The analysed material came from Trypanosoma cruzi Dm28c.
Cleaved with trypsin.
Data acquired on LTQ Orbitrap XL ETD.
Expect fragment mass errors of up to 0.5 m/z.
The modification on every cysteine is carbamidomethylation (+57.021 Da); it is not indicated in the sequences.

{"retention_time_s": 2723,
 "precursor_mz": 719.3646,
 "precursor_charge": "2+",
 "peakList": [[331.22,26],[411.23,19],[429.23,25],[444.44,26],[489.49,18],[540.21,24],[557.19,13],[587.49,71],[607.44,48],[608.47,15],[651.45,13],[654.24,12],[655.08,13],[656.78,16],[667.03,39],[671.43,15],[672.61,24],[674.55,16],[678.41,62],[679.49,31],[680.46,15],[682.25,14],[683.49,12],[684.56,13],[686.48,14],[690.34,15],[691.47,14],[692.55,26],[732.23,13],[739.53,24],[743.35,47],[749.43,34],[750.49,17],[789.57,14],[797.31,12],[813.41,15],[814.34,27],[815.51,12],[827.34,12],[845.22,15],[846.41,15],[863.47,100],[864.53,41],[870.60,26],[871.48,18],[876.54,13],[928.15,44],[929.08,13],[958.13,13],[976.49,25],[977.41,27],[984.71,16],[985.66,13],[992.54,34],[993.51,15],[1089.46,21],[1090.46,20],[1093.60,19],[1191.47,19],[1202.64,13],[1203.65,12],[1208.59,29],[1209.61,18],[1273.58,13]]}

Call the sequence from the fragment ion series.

The precursor is at m/z 719.3646, its charge is 2+, and its neutral mass is 1436.715 Da.

y series from the C-terminal end, starting value H2O + H+ (19.018):
y? 331.22: +312.20 = tentatively R + R
y? 444.44: +113.22 = L/I
y? 607.44: +163.00 = Y
y? 678.41: +70.97 = A
y? 749.43: +71.02 = A
y? 863.47: +114.04 = N
y? 992.54: +129.07 = E
y? 1093.60: +101.06 = T
y? 1208.59: +114.99 = D
Difference between MH+ and the last y ion: 229.13 = a gap, perhaps D + N, or K/Q + T

So far the sequence reads {229.13}DTENAAYL{312.20}, with masses in place of the unread parts. Leu and Ile weigh the same, so both are written L.

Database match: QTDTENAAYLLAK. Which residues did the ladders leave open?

229.13 = QT (calculated 229.106)
312.20 = LAK (calculated 312.216)
Whole peptide: calculated 1436.715 Da, measured 1436.715.

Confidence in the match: 0.99
Labelled peaks: 331.22 y3; 444.44 y4; 607.44 y5; 678.41 y6; 749.43 y7; 863.47 y8; 992.54 y9; 1093.60 y10; 1208.59 y11; 429.23 b4-NH3; 557.19 b5-H2O; 813.41 b8-H2O; 814.34 b8-NH3; 976.49 b9-H2O; 977.41 b9-NH3; 1089.46 b10-H2O; 1202.64 b11-H2O; 1273.58 b12-H2O; 608.47 y5 M+1; 679.49 y6 M+1; 750.49 y7 M+1; 815.51 b8-NH3 M+1; 864.53 y8 M+1; 993.51 y9 M+1; 1209.61 y11 M+1